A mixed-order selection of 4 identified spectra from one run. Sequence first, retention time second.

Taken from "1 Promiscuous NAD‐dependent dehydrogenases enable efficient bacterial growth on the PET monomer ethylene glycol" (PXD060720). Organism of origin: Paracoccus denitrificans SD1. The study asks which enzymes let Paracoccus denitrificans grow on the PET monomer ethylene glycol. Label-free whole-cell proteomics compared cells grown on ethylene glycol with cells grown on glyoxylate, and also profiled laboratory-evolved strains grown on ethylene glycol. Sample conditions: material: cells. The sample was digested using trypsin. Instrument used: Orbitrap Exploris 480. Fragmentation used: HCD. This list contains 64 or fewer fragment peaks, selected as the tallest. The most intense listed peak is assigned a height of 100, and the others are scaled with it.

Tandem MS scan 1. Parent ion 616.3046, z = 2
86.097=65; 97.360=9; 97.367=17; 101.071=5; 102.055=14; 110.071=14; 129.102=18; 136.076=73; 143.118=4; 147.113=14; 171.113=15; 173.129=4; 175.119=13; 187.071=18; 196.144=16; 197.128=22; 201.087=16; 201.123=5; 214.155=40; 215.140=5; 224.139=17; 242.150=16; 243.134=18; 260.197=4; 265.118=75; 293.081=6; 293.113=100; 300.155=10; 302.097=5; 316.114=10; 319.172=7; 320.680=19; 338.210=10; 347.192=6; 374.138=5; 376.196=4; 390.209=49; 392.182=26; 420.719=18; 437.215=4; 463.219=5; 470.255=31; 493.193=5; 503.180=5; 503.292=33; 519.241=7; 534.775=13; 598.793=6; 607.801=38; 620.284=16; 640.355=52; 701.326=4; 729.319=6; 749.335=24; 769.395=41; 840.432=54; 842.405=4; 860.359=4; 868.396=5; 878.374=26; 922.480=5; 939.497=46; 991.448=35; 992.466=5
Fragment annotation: 175.119 [y1] | 319.172 [y3] | 390.209 [y4] | 503.292 [y5] | 640.355 [y6] | 320.680 [y6(2+)] | 769.395 [y7] | 840.432 [y8] | 420.719 [y8(2+)] | 939.497 [y9] | 470.255 [y9(2+)] | 534.775 [y10(2+)] | 293.113 [b2] | 392.182 [b3] | 463.219 [b4] | 729.319 [b6] | 842.405 [b7] | 376.196 [y7-H2O(2+)] | 922.480 [y9-NH3] | 265.118 [a2] | 701.326 [a6] | 143.118 [internal-VA-CO] | 171.113 [internal-VA] | 201.087 [internal-AE] | 300.155 [internal-EVA] | 437.215 [internal-VAEH] | 86.097 [L/I immonium] | 102.055 [E immonium] | 110.071 [H immonium] | 136.076 [Y immonium]
Best hit: YEVAEHLASGR, 0.99
Apparently also in the isolation window: QLLEETGDAEK, 2+, precursor 616.80. Ions: 147.113 [y1] | 242.150 [b2] | 347.192 [y3] | 519.241 [y5] | 620.284 [y6] | 749.335 [y7] | 878.374 [y8]
RT: 23.9 min

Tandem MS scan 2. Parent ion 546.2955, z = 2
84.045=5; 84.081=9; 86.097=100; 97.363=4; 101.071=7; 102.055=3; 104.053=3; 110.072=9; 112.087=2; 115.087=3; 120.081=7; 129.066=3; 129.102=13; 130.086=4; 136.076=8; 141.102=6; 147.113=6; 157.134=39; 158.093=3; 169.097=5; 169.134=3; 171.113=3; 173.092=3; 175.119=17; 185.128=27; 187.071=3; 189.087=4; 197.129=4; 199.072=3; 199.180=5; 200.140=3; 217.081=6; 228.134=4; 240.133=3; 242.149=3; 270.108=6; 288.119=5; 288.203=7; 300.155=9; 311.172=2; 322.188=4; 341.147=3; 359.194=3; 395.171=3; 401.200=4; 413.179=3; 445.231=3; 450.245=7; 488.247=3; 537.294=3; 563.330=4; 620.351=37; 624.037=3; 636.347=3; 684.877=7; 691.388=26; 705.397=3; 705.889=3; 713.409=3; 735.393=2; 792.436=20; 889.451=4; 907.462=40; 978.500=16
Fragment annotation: 175.119 [y1] | 322.188 [y2] | 450.245 [y3] | 563.330 [y4] | 620.351 [y5] | 691.388 [y6] | 792.436 [y7] | 907.462 [y8] | 978.500 [y9] | 185.128 [b2] | 300.155 [b3] | 401.200 [b4] | 158.093 [y1-NH3] | 889.451 [y8-H2O] | 445.231 [y8-H2O(2+)] | 157.134 [a2] | 537.294 [prec-H2O(2+)] | 129.066 [internal-AG] | 171.113 [internal-GI] | 173.092 [internal-TA] | 187.071 [internal-AD] | 189.087 [internal-DT-CO] | 199.072 [internal-DT-H2O] | 217.081 [internal-DT] | 242.149 [internal-IQ] | 270.108 [internal-ADT-H2O] | 288.119 [internal-ADT] | 84.045 [Q-NH3 immonium] | 86.097 [L/I immonium] | 101.071 [Q immonium] | 112.087 [R-NH3 immonium] | 120.081 [F immonium]
Best hit: LADTAGIQFR, 0.99
RT: 42.6 min

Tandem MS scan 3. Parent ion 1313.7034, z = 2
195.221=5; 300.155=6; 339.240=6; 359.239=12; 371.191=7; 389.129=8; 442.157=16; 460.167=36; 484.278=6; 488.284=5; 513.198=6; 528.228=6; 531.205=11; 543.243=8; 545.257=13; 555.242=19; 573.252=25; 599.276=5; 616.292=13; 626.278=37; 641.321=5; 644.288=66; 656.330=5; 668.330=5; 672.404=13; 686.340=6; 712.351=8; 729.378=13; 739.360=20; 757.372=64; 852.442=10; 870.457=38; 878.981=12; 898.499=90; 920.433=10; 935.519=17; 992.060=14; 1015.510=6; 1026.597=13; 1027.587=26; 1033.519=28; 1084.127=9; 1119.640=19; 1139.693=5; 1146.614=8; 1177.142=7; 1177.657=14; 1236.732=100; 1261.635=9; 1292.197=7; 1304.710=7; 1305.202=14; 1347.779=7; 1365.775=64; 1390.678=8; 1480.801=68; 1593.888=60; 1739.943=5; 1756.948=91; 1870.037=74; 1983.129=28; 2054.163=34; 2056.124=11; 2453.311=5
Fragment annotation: 359.239 [y3] | 488.284 [y4] | 672.404 [y6] | 898.499 [y8] | 1026.597 [y9] | 1139.693 [y10] | 1236.732 [y11] | 1365.775 [y12] | 1480.801 [y13] | 1593.888 [y14] | 1756.948 [y15] | 878.981 [y15(2+)] | 1870.037 [y16] | 935.519 [y16(2+)] | 1983.129 [y17] | 992.060 [y17(2+)] | 2054.163 [y18] | 1027.587 [y18(2+)] | 1084.127 [y19(2+)] | 1119.640 [y20(2+)] | 1177.142 [y21(2+)] | 389.129 [b4] | 460.167 [b5] | 573.252 [b6] | 644.288 [b7] | 757.372 [b8] | 870.457 [b9] | 1033.519 [b10] | 1146.614 [b11] | 1261.635 [b12] | 1390.678 [b13] | 1347.779 [y12-H2O] | 1739.943 [y15-NH3] | 442.157 [b5-H2O] | 555.242 [b6-H2O] | 626.278 [b7-H2O] | 739.360 [b8-H2O] | 852.442 [b9-H2O] | 1015.510 [b10-H2O] | 545.257 [a6] | 616.292 [a7] | 729.378 [a8] | 1304.710 [prec-H2O(2+)] | 1305.202 [prec-NH3(2+)] | 300.155 [internal-DAI] | 339.240 [internal-PLK] | 371.191 [internal-DAIA]
Best hit: TGDDAIAILYLDEPLKPEALEALR, 0.99
RT: 103.6 min

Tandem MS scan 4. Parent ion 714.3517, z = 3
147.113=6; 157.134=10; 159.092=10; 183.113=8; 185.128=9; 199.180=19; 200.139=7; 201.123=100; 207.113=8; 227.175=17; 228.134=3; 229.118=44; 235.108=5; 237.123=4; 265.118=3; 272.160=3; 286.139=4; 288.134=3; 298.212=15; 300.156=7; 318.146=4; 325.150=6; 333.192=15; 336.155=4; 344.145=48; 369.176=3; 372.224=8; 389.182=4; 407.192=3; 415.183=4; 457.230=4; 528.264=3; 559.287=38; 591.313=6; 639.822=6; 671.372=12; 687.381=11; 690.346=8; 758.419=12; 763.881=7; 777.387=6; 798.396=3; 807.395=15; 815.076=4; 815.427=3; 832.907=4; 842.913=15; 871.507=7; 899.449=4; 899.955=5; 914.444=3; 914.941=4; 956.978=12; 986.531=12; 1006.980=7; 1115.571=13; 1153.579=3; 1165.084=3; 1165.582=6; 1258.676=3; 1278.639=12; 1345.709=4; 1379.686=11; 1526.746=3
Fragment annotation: 147.113 [y1] | 333.192 [y2] | 559.287 [y4] | 687.381 [y5] | 758.419 [y6] | 871.507 [y7] | 986.531 [y8] | 1115.571 [y9] | 1278.639 [y10] | 639.822 [y10(2+)] | 1379.686 [y11] | 690.346 [y11(2+)] | 1526.746 [y12] | 763.881 [y12(2+)] | 807.395 [y13(2+)] | 842.913 [y14(2+)] | 899.449 [y15(2+)] | 956.978 [y16(2+)] | 229.118 [b2] | 344.145 [b3] | 457.230 [b4] | 528.264 [b5] | 798.396 [y13-H2O(2+)] | 201.123 [a2] | 157.134 [internal-LA-CO] | 185.128 [internal-LA] | 200.139 [internal-AK] | 207.113 [internal-SF-CO] | 235.108 [internal-SF] | 237.123 [internal-TY-CO] | 265.118 [internal-TY] | 272.160 [internal-LAS] | 300.156 [internal-DLA] | 318.146 [internal-SFT-H2O] | 336.155 [internal-SFT] | 407.192 [internal-ASFT] | 159.092 [W immonium] | 899.955 [y15(2+) 13C]
Best hit: DLDLASFTYEDLAKPEWK, 0.99
Apparently also in the isolation window: ILAILGDMITTDHISPAGSFKPTTPAGK, 4+, precursor 713.89. Ions: 227.175 [b2] | 298.212 [b3] | 372.224 [y4] | 671.372 [y7] | 1258.676 [y13] | 1345.709 [y14]
RT: 91.4 min